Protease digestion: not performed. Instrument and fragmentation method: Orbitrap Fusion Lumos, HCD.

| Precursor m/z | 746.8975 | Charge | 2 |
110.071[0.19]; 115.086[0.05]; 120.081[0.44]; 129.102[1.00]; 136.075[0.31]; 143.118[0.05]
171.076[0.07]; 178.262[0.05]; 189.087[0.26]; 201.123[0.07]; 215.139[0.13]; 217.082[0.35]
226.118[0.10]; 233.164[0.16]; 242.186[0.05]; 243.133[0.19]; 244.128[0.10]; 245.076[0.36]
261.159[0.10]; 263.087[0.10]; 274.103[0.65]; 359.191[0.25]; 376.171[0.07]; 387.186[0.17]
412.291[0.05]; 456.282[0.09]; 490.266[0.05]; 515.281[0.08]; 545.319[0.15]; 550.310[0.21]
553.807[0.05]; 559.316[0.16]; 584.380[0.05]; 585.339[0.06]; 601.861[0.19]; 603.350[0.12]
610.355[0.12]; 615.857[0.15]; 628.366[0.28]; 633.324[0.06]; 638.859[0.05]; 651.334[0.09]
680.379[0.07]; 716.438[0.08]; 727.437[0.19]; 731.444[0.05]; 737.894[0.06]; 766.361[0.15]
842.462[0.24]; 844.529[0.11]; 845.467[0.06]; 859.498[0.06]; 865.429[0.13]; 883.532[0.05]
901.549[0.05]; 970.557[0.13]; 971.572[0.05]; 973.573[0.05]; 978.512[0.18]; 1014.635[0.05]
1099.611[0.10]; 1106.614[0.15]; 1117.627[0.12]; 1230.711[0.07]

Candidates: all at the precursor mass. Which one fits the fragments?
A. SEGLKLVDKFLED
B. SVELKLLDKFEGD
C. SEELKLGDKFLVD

Answer: A, SEGLKLVDKFLED.

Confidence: 99%
Fragment annotation: 120.081 imm(F); 189.087 a2; 215.139 internal-LE-CO; 217.082 b2; 233.164 internal-FL-CO; 242.186 internal-LK; 243.133 internal-LE; 244.128 internal-DK; 245.076 y2-H2O; 261.159 internal-FL; 263.087 y2; 274.103 b3; 359.191 a4; 376.171 y3; 387.186 b4; 412.291 internal-GLKL; 456.282 internal-KLVD; 490.266 internal-VDKF; 515.281 b5; 550.310 b10-H2O++; 553.807 y9++; 559.316 b10++; 610.355 y10++; 615.857 b11++; 628.366 b6; 633.324 y5-H2O; 638.859 y11++; 651.334 y5; 680.379 b12++; 727.437 b7; 737.894 precursor-H2O++; 766.361 y6; 842.462 b8; 865.429 y7; 970.557 b9; 978.512 y8; 1099.611 b10-H2O; 1106.614 y9; 1117.627 b10; 1230.711 b11